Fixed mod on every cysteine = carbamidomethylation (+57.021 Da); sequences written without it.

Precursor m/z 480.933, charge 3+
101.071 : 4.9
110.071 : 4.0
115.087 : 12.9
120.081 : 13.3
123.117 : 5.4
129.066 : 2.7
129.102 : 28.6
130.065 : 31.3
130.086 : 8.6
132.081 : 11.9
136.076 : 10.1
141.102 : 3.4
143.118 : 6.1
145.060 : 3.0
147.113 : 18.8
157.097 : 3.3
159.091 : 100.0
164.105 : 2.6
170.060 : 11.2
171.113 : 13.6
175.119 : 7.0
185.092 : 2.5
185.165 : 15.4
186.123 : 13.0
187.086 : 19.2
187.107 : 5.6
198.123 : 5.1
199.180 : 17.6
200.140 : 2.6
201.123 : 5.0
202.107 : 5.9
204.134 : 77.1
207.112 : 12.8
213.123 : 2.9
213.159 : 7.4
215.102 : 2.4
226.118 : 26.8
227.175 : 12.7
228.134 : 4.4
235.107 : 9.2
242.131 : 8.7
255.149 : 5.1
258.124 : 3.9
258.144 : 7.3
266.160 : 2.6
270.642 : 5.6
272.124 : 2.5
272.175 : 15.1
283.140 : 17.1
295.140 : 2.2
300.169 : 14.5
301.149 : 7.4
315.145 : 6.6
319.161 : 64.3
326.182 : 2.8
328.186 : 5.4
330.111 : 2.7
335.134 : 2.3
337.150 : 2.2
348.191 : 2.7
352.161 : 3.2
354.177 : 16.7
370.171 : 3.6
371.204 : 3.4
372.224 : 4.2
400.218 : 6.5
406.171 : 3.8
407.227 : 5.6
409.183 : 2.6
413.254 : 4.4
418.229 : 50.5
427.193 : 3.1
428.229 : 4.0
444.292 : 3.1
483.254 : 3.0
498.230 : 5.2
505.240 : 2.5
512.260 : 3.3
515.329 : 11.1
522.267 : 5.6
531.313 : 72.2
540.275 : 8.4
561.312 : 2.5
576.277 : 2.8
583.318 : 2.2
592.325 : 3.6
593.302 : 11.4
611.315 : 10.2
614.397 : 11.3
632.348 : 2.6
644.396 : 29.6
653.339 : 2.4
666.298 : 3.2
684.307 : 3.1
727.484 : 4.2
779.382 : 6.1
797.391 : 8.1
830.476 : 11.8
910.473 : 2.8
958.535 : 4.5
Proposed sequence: IGSPQGAWIIVDGK, 0.99
Mods: none; Elemental formula: C66H105N17O19; Calculated monoisotopic mass: 1439.7773 Da; Explained intensity: 74%; Backbone bonds with an ion: 11 of 13; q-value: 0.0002; Taxon: Coprothermobacter proteolyticus; Residues the ladder does not order: I1-G2, P4-Q5
Ions assigned:
  101.071 Q immonium
  129.066 int GA
  129.102 y1-H2O+
  130.086 y1-NH3+
  143.118 a2+
  145.060 int GS
  147.113 y1+
  157.097 int SP-CO
  159.091 W immonium
  171.113 b2+
  185.092 int SP
  185.165 int IV-CO
  186.123 y2-H2O+
  187.107 y2-NH3+
  198.123 int PQ-CO
  199.180 int II-CO
  204.134 y2+
  213.159 int IV
  215.102 int VD
  226.118 int PQ
  227.175 int II
  258.124 int AW
  258.144 b3+
  266.160 y5++
  272.124 int VDG
  272.175 int WI-CO
  283.140 int PQG
  300.169 int WI
  301.149 y3-H2O+
  315.145 int GAW
  319.161 y3+
  328.186 int IVD
  354.177 int PQGA
  370.171 int GSPQ
  371.204 int AWI
  400.218 y4-H2O+
  407.227 y7-NH3++
  413.254 int WII
  418.229 y4+
  428.229 int GAWI
  483.254 b5+
  522.267 b6-H2O+
  531.313 y5+
  540.275 b6+
  583.318 y11-H2O++
  592.325 y11++
  593.302 b7-H2O+
  611.315 b7+
  644.396 y6+
  653.339 int PQGAWI
  779.382 b8-H2O+
  797.391 b8+
  830.476 y7+
  910.473 b9+
  958.535 y9+

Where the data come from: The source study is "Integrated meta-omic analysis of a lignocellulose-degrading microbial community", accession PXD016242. Experimental condition: organism: SEM1b microbial consortium (Ruminiclostridium thermocellum, Coprothermobacter proteolyticus, Methanothermobacter thermautotrophicus and others); material: cells from culture; medium: spruce cellulose medium; time: 18 h. Digested with trypsin. Fragmentation: HCD; instrument: Q Exactive.